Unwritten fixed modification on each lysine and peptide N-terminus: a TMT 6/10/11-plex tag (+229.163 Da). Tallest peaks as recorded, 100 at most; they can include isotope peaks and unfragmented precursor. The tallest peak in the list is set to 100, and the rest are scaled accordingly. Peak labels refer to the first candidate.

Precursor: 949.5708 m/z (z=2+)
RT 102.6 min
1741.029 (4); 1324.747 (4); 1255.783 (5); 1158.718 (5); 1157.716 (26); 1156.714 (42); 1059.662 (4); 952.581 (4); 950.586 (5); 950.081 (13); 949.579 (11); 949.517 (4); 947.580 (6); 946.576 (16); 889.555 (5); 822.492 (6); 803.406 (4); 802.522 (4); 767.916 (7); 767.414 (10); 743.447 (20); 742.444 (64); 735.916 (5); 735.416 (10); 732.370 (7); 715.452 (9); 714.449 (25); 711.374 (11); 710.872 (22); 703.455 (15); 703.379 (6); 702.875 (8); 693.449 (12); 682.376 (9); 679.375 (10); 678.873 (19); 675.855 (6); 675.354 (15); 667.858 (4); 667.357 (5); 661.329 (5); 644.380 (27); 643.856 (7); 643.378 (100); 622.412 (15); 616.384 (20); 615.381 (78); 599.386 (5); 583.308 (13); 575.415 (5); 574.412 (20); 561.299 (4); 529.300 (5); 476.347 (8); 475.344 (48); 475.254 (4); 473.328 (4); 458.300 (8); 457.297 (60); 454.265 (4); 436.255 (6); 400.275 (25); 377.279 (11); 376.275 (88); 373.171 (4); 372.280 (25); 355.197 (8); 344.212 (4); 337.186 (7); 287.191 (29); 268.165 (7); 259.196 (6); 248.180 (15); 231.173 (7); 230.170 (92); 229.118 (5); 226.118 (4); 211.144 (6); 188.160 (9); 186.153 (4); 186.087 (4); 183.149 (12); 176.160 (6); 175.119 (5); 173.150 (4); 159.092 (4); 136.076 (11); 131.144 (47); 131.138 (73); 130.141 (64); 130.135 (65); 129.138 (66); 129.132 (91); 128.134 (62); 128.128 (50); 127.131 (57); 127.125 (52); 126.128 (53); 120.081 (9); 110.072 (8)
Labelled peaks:
mz,ion
376.275,y1
475.344,y2
574.412,y3
703.455,y4
802.522,y5
889.555,y6
946.576,y7
1059.662,y8
1156.714,y9
1255.783,y10
287.191,b1
400.275,b2
457.297,b3
643.378,b4
742.444,b5
952.581,b7
1324.747,b11
259.196,a1
372.280,a2
615.381,a4
714.449,a5
949.579,p 2+
183.149,internal PI-CO
211.144,internal PI
229.118,internal VE
268.165,internal PIG
355.197,internal PIGS
373.171,internal GSVE
454.265,internal PIGSV
583.308,internal PIGSVE
159.092,imm W
230.170,tag ion
126.128,reporter
127.125,reporter
127.131,reporter
128.128,reporter
128.134,reporter
129.132,reporter
129.138,reporter
130.135,reporter
130.141,reporter
131.138,reporter
131.144,reporter
231.173,tag ion 13C
377.279,y1 13C
458.300,b3 13C
476.347,y2 13C
575.415,y3 13C
616.384,a4 13C
644.380,b4 13C
715.452,a5 13C
743.447,b5 13C
947.580,y7 13C
950.081,p 2+ 13C
950.586,p 2+ 13C2
1157.716,y9 13C
1158.718,y9 13C2
Rank 1: GIGWVPIGSVEVVK
ID confidence: confident, 99%
Molecular formula: C84[13C]8H150N18[15N]2O22
Monoisotopic mass: 1897.1443 Da
Precursor error: -9.1 ppm
Explained intensity: 84%
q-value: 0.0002
Protein match: Nebulin (NEB, F6U1P4)
Order not fixed by the main ion series: none

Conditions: Source species: Equus caballus. Experimental condition: strain: Thoroughbred; material: gluteus medius muscle; mixed groups: 5 RER-susceptible and 5 control horses in one TMT11 multiplex. The digesting enzyme was trypsin. Acquisition was done on Q Exactive HF.